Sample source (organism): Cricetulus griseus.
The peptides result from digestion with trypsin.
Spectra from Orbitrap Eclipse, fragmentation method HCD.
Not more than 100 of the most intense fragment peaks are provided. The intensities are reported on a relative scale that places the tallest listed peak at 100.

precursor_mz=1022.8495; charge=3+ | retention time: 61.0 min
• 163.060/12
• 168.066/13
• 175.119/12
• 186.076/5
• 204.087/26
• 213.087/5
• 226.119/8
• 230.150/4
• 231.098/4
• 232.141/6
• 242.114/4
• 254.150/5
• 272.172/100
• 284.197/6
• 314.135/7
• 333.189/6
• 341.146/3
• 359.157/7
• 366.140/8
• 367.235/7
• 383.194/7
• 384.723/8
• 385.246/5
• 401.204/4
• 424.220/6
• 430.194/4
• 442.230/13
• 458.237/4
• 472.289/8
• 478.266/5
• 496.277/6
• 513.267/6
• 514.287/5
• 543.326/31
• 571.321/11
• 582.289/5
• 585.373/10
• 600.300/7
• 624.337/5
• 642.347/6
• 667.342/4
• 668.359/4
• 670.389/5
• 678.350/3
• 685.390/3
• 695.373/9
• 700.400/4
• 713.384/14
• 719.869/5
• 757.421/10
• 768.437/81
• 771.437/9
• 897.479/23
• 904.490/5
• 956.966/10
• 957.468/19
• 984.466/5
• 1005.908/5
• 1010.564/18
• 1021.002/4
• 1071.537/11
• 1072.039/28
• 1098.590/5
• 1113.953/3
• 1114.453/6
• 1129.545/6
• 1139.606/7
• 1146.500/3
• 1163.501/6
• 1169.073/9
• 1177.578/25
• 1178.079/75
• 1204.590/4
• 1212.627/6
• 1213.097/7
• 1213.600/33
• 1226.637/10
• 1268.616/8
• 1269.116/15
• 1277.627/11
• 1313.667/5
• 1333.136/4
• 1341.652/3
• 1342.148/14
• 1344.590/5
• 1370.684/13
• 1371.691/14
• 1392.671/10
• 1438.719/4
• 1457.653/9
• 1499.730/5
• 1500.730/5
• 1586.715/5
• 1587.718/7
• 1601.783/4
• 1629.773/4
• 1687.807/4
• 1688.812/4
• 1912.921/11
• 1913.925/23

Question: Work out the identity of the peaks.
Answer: 175.119 -> y1 +R | 232.141 -> y2 +G | 333.189 -> y3 +T | 543.326 -> y5 +PL | 768.437 -> y7 +PQ | 384.723 -> y7++ | 897.479 -> y8 +E | 1010.564 -> y9 +L | 1139.606 -> y10 +E | 1226.637 -> y11 +S | 1313.667 -> y12 +S | 1370.684 -> y13 +G | 1499.730 -> y14 +E | 1687.807 -> y16 +ST | 1912.921 -> y19 +PGA | 956.966 -> y19++ | 1071.537 -> y21++ +TK | 1177.578 -> y23++ +PD | 1213.097 -> y24++ +A | 1341.652 -> y26++ +EQ | 284.197 -> b3 +LGL | 385.246 -> b4 +T | 514.287 -> b5 +E | 642.347 -> b6 +Q | 713.384 -> b7 +A | 1169.073 -> y23-NH3++ | 1204.590 -> y24-NH3++ | 1268.616 -> y25-NH3++ | 1333.136 -> y26-NH3++ | 367.235 -> b4-H2O | 496.277 -> b5-H2O | 624.337 -> b6-H2O | 695.373 -> b7-H2O | 685.390 -> a7 | 226.119 -> internal PGA | 314.135 -> internal PDT | 341.146 -> internal TEQ-H2O | 359.157 -> internal TEQ | 401.204 -> internal GLTE | 430.194 -> internal TEQA | 442.230 -> internal PDTK | 957.468 -> y19++ iso1 | 1072.039 -> y21++ iso1 | 1269.116 -> y25-NH3++ iso1 | 1371.691 -> y13 iso1 | 1500.730 -> y14 iso1 | 1688.812 -> y16 iso1 | 1913.925 -> y19 iso1

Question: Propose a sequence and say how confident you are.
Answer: LGLTEQAPDTKPGASTEGSSELEPQPLTGR
Posterior probability: 0.99

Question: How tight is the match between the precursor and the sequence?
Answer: Referenced to the computed m/z of 1022.8457, the error is +3.7 ppm.

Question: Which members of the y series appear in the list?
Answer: y1, y2, y3, y5, y7, y8, y9, y10, y11, y12, y13, y14, y16, y19, y21, y23, y24 and y26.

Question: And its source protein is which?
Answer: Telomeric repeat-binding factor 2-interacting protein 1 (Terf2ip, A0A8C2M2K2), residues 101 to 130; the same sequence is also encoded elsewhere (other genes: 1).